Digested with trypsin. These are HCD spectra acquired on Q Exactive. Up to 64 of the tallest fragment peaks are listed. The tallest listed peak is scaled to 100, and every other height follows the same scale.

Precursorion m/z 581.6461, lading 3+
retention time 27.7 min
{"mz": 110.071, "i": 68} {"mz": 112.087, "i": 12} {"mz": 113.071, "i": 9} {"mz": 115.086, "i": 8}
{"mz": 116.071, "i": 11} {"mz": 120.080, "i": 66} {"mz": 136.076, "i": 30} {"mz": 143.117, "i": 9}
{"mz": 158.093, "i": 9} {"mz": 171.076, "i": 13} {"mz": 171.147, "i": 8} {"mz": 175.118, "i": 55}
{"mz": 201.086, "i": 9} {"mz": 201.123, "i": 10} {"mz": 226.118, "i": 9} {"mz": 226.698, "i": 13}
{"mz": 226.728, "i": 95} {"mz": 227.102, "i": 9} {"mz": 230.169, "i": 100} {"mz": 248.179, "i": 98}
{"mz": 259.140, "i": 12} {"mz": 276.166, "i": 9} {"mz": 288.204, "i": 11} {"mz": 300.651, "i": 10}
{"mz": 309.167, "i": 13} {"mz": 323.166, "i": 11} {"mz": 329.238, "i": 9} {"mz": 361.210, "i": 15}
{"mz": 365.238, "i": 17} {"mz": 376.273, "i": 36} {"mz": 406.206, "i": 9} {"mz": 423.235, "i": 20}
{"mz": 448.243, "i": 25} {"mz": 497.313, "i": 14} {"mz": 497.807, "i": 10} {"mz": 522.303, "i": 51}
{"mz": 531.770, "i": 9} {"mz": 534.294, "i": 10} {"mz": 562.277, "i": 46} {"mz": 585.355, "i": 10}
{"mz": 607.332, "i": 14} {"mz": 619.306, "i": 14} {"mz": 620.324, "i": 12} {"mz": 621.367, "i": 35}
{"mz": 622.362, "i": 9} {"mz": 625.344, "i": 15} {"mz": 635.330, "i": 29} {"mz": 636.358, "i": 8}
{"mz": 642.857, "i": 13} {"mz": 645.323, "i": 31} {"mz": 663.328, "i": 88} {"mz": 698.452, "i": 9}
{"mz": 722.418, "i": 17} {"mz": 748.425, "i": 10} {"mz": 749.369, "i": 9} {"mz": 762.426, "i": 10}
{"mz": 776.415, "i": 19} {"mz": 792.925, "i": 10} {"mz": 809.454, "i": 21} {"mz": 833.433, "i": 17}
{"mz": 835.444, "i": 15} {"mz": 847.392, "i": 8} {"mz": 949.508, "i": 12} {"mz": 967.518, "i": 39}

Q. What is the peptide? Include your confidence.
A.
1) [+229.1629]-MSNTLGTSTVVFTR | high, 99%

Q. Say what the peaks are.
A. cleaved tag = 230.169, b4 = 663.328, immonium F = 120.080, y1 = 175.118, y4 = 522.303, b3 = 562.277, y9 = 967.518, y5 = 621.367, b4-H2O = 645.323, a4 = 635.330, b2 = 448.243, y7 = 809.454, y3 = 423.235, b5 = 776.415, b6 = 833.433, y6 = 722.418, b1 = 361.210, y9-H2O = 949.508, immonium R-NH3 = 112.087, y2-NH3 = 259.140, int TV = 201.123, a5 = 748.425, a3 = 534.294, y2 = 276.166, y5 M+1 = 622.362, y3-NH3 = 406.206, y1-NH3 = 158.093